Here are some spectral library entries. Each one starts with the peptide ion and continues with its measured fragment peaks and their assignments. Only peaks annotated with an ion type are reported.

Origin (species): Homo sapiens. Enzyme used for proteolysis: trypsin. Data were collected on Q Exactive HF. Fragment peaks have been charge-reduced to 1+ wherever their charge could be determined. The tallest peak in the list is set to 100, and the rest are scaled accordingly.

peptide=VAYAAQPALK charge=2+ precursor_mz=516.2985
{147.112, 14%} y1
{169.097, 21%} int PA
{171.112, 31%} b2
{200.103, 33%} int AQ
{207.113, 32%} int AY-28
{226.118, 5%} int QP
{235.107, 21%} int AY
{260.196, 17%} y2
{282.180, 21%} int PAL
{297.156, 6%} int AQP
{306.146, 9%} int AYA
{331.235, 6%} y3
{428.286, 100%} y4
{539.317, 11%} y5-17
{627.382, 19%} y6
{698.420, 41%} y7
{861.481, 13%} y8
Probability: 99%

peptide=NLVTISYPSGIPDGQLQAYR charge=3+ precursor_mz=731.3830
{167.083, 4%} int PS-18
{173.129, 31%} int VT-28
{175.119, 20%} y1
{183.113, 9%} int VT-18
{185.093, 14%} int PS
{186.088, 4%} int GQ
{200.103, 5%} int QA
{200.139, 20%} a2
{201.123, 26%} int VT
{228.134, 26%} b2
{242.114, 10%} int PSG
{270.110, 4%} int PDG
{327.204, 15%} b3
{355.202, 5%} int PSGI
{398.168, 5%} int PDGQ
{410.242, 8%} b4-18
{428.253, 5%} b4
{537.283, 7%} y4
{639.315, 6%} int PDGQLQ
{650.366, 19%} y5
{818.429, 5%} y7-17
{835.446, 55%} y7
{950.474, 29%} y8
{1047.519, 100%} y9
{1401.725, 8%} y13
Probability: 99%

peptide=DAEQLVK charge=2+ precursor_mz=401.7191
{147.113, 55%} y1
{159.076, 100%} a2
{169.060, 9%} b2-18
{187.071, 28%} b2
{228.172, 6%} y2-18
{246.181, 27%} y2
{329.145, 7%} int AEQ
{341.218, 6%} int QLV
{353.181, 22%} int EQL-18
{359.264, 11%} y3
{371.192, 16%} int EQL
{469.313, 7%} y4-18
{470.298, 21%} y4-17
{487.324, 9%} y4
{598.354, 15%} y5-18
{616.364, 40%} y5
Probability: 98%

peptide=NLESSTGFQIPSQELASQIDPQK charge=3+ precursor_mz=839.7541
{147.113, 8%} y1
{157.097, 6%} int PS-28
{185.092, 5%} int PS
{200.139, 32%} a2
{205.097, 5%} int GF
{216.098, 13%} int SQ
{226.119, 17%} int PQ
{228.133, 27%} b2
{242.149, 6%} int QI
{258.110, 6%} int QE
{275.168, 4%} y2
{276.134, 5%} int FQ
{295.140, 7%} int PSQ-18
{313.150, 15%} int PSQ
{333.155, 7%} int GFQ
{340.148, 8%} b3-17
{357.176, 15%} b3
{372.223, 100%} y3
{434.203, 5%} int TGFQ
{442.190, 31%} int PSQE
{487.250, 28%} y4
{555.276, 12%} int PSQEL
{600.332, 8%} y5
{626.310, 11%} int PSQELA
{671.302, 7%} b7-18
{689.309, 6%} b7
{711.361, 11%} y6-17
{720.871, 5%} y13^2
{728.393, 6%} y6
{815.430, 29%} y7
{819.347, 7%} b8-17
{886.463, 43%} y8
{964.444, 6%} b9
{999.546, 22%} y9
{1077.513, 6%} b10
{1128.588, 19%} y10
{1343.681, 8%} y12
{1440.725, 30%} y13
Probability: 99%